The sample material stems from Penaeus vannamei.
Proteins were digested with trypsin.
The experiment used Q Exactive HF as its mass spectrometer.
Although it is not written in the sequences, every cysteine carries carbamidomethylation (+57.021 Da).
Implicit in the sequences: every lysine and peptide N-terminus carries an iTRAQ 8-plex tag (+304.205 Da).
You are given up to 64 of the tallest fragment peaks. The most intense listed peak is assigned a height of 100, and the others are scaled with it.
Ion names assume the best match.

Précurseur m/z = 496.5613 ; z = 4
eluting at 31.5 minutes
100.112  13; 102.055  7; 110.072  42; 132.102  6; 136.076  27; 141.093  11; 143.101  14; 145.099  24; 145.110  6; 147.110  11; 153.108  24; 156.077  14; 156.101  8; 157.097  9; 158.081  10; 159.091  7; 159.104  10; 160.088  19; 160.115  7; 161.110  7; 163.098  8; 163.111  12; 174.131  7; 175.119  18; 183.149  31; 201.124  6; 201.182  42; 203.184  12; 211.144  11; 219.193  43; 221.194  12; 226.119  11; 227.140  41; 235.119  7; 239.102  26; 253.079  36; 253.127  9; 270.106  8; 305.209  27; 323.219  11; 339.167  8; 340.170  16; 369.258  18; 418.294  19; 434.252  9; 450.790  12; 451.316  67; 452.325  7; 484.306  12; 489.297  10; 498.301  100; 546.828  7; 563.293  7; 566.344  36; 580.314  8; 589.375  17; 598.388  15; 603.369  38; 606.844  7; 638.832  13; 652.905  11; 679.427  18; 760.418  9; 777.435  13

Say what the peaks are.
y1 +K = 451.316, y2 +D = 566.344, y3 +L = 679.427, b1 +E = 434.252, b2 +E = 563.293, b3^2 +K = 498.301, b4^2 +P = 546.828, b5^2 +I = 603.369, b6^2 +V = 652.905, b3-H2O^2 = 489.297, immonium E = 102.055, intact tag = 305.209

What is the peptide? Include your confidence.
EEKPIVLDK, firm

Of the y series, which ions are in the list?
y1, y2 and y3.

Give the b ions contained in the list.
b1, b2, b3, b4, b5 and b6.